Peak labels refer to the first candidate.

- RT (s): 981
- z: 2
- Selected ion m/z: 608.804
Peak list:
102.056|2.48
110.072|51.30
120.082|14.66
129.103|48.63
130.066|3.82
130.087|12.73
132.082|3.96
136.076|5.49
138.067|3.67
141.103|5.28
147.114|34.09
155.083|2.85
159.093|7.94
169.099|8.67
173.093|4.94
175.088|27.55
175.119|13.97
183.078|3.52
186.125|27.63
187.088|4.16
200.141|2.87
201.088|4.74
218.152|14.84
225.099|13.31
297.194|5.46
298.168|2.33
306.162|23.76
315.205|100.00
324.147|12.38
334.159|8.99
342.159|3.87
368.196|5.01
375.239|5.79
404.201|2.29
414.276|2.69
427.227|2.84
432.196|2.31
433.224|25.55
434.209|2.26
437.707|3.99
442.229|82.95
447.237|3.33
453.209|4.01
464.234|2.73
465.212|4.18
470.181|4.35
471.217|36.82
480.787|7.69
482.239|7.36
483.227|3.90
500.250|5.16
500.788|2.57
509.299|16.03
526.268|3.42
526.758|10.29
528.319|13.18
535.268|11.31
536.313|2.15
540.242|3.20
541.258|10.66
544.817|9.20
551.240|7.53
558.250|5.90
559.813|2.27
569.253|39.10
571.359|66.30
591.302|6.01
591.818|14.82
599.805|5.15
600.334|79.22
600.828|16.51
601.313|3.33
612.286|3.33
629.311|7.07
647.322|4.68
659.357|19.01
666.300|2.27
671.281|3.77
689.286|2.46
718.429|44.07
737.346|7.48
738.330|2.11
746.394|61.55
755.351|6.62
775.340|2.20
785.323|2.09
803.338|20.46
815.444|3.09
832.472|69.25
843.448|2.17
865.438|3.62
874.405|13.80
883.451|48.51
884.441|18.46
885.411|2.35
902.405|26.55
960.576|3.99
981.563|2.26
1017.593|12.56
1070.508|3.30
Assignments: 110.072 = H immonium; 120.082 = F immonium; 129.103 = y1-H2O; 130.087 = y1-NH3; 141.103 = int PA-CO; 147.114 = y1; 159.093 = W immonium; 169.099 = int PA; 200.141 = y2-H2O; 218.152 = y2; 225.099 = int HS; 297.194 = y3-H2O; 306.162 = a2; 315.205 = y3; 324.147 = int WH; 334.159 = b2; 414.276 = y4; 433.224 = y9-H2O²⁺; 442.229 = y9²⁺; 453.209 = b3-H2O; 471.217 = b3; 526.268 = y10-H2O²⁺; 526.758 = y10-NH3²⁺; 528.319 = y6; 535.268 = y10²⁺; 540.242 = b4-H2O; 558.250 = b4; 599.805 = p-H2O²⁺; 659.357 = y7; 671.281 = b5-H2O; 689.286 = b5; 746.394 = y8; 775.340 = a7; 785.323 = b7-H2O; 803.338 = b7; 865.438 = y9-H2O; 874.405 = a8; 883.451 = y9; 902.405 = b8; 1070.508 = b10
Assignment: FWHSMGGVPAK, near certain, 99%
PTMs: none
Matched intensity: 55%
Bond coverage: 9 of 10
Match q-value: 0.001
Protein match: Bacterial extracellular solute-binding protein (DEACI_1310, A0A8S0XVX2)
Species: Acididesulfobacillus acetoxydans

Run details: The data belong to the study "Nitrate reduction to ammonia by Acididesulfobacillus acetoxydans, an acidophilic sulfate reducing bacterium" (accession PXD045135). Species sampled: Acididesulfobacillus acetoxydans. Conditions of this sample: strain: DSM 29876; material: cells; medium: anoxic basal medium with glycerol and yeast extract; time: mid-exponential phase; treatment: nitrate as electron acceptor (20 mM nitrate). The protein sample was treated with trypsin for digestion. Mass spectrometer Orbitrap Exploris 480, fragmentation HCD.